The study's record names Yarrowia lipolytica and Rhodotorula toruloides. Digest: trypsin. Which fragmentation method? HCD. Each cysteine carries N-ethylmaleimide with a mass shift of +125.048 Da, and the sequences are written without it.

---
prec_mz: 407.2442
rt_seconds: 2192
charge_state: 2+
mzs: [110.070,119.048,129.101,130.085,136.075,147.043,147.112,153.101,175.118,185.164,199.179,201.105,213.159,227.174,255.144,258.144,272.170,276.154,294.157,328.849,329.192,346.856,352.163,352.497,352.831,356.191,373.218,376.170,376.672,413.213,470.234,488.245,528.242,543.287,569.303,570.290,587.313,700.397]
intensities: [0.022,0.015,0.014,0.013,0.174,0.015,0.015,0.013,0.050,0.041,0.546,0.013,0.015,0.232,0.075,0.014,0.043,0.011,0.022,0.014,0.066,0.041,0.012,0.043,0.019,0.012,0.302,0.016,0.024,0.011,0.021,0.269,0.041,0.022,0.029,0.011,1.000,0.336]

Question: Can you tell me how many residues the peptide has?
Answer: 7 residues long.

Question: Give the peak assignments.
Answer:
* 175.118 = y1
* 272.170 = y2
* 373.218 = y3
* 488.245 = y4
* 587.313 = y5
* 294.157 = y5++
* 700.397 = y6
* 227.174 = b2
* 255.144 = y2-NH3
* 356.191 = y3-NH3
* 470.234 = y4-H2O
* 569.303 = y5-H2O
* 570.290 = y5-NH3
* 199.179 = a2
* 185.164 = internal LV-CO
* 213.159 = internal LV

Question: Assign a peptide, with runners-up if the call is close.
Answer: ILVDTPR
Confidence in the match: confident, 99%

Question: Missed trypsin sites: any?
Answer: Zero missed sites.

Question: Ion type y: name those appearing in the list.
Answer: y1, y2, y3, y4, y5 and y6.